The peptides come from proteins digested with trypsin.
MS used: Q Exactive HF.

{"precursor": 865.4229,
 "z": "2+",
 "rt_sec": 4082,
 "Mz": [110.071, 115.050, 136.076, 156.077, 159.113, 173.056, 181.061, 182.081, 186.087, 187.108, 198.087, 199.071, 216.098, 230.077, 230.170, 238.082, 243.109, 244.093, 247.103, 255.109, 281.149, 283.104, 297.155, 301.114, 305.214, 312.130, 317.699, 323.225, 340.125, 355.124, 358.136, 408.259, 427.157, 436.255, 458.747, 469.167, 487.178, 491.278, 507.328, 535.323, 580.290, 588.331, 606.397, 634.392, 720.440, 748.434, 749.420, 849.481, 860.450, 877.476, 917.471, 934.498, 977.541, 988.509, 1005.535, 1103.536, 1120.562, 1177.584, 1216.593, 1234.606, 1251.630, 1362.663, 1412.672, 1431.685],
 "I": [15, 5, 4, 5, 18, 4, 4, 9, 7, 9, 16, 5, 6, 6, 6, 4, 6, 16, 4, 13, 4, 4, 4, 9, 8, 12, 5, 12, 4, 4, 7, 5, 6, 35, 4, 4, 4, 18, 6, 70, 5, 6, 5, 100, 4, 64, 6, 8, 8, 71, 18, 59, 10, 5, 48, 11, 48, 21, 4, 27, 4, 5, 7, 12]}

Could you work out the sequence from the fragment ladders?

Precursor at m/z 865.4229 and 2+, hence neutral mass 1728.831 Da.

Stepping through the b ions from the N-terminus, beginning from a proton (1.007):
b1 436.255: +435.248 = M with the terminal +304.21
b2 535.323: +99.068 = V
b3 634.392: +99.069 = V
b4 748.434: +114.042 = N
b5 877.476: +129.042 = E
b6 934.498: +57.022 = G
b7 1005.535: +71.037 = A
b8 1120.562: +115.027 = D
b9 1177.584: +57.022 = G
b10 1234.606: +57.022 = G
b11 1362.663: +128.057 = Q
Between the last b ion and the whole peptide (MH+ - H2O): 349.16 = a gap, not read here

That gives [+304.2071]-MVVNEGADGGQ[gap 349.16]; these steps do not settle the rest.

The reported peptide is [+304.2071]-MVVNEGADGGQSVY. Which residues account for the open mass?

349.16: SVY, 349.164 by calculation
Whole peptide: calculated 1728.831 Da, measured 1728.831.

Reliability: 0.99
Interpreted peaks:
- 115.050: internal GG
- 136.076: Imm-Y
- 159.113: internal SV-CO
- 173.056: internal DG
- 182.081: y1+
- 186.087: internal GQ
- 187.108: internal SV
- 198.087: internal QS-H2O
- 216.098: internal QS
- 230.077: internal DGG
- 243.109: internal GGQ
- 244.093: internal NE
- 281.149: y2+
- 283.104: internal NEG-H2O
- 301.114: internal NEG
- 305.214: tag ion
- 358.136: internal DGGQ
- 408.259: a1+
- 436.255: b1+
- 507.328: a2+
- 535.323: b2+
- 606.397: a3+
- 634.392: b3+
- 720.440: a4+
- 748.434: b4+
- 849.481: a5+
- 860.450: b5-NH3+
- 877.476: b5+
- 917.471: b6-NH3+
- 934.498: b6+
- 977.541: a7+
- 988.509: b7-NH3+
- 1005.535: b7+
- 1103.536: b8-NH3+
- 1120.562: b8+
- 1177.584: b9+
- 1216.593: b10-H2O+
- 1234.606: b10+
- 1362.663: b11+
- 1431.685: b12-H2O+